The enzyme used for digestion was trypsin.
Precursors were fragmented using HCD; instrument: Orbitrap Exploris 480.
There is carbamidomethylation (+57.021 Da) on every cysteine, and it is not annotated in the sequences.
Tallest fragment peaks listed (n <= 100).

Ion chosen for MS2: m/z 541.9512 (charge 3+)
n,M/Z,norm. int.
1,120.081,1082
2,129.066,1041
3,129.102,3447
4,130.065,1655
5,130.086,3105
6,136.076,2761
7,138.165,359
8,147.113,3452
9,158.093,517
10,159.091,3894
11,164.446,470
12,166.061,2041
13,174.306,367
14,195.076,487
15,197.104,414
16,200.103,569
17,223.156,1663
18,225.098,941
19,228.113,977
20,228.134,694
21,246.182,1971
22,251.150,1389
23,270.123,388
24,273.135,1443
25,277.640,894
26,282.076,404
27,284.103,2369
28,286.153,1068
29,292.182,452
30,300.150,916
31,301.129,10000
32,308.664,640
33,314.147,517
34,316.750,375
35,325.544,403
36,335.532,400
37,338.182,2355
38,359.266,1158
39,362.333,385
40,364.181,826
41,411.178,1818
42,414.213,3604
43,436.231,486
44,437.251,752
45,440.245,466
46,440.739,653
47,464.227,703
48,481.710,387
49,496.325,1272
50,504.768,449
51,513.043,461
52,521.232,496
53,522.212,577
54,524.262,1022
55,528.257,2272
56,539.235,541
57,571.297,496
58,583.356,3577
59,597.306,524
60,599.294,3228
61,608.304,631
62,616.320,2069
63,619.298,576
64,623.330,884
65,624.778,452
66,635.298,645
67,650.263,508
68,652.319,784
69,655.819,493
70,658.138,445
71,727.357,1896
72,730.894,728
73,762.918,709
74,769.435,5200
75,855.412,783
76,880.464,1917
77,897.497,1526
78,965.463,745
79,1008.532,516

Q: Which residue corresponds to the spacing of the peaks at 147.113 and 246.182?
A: The separation is 99.069, consistent with valine (V) at residue mass 99.068.

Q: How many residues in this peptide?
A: 13 residues long.

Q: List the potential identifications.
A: YHINAQQWSHIVK
ID confidence: near certain, 99%

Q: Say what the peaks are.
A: 147.113 is y1; 246.182 is y2; 359.266 is y3; 496.325 is y4; 583.356 is y5; 292.182 is y5(2+); 769.435 is y6; 897.497 is y7; 730.894 is y12(2+); 301.129 is b2; 414.213 is b3; 528.257 is b4; 599.294 is b5; 300.150 is b5(2+); 727.357 is b6; 364.181 is b6(2+); 855.412 is b7; 129.102 is y1-H2O; 130.086 is y1-NH3; 880.464 is y7-NH3; 440.245 is y7-H2O(2+); 440.739 is y7-NH3(2+); 1008.532 is y8-NH3; 504.768 is y8-NH3(2+); 597.306 is y10-NH3(2+); 624.778 is b10-NH3(2+); 273.135 is a2; 571.297 is a5; 197.104 is internal SH-CO; 200.103 is internal AQ; 223.156 is internal HI-CO; 225.098 is internal SH; 228.134 is internal IN; 251.150 is internal HI; 314.147 is internal NAQ; 338.182 is internal SHI; 411.178 is internal WSH; 436.231 is internal HINA; 437.251 is internal SHIV; 524.262 is internal WSHI; 539.235 is internal QWSH; 136.076 is immonium Y; 159.091 is immonium W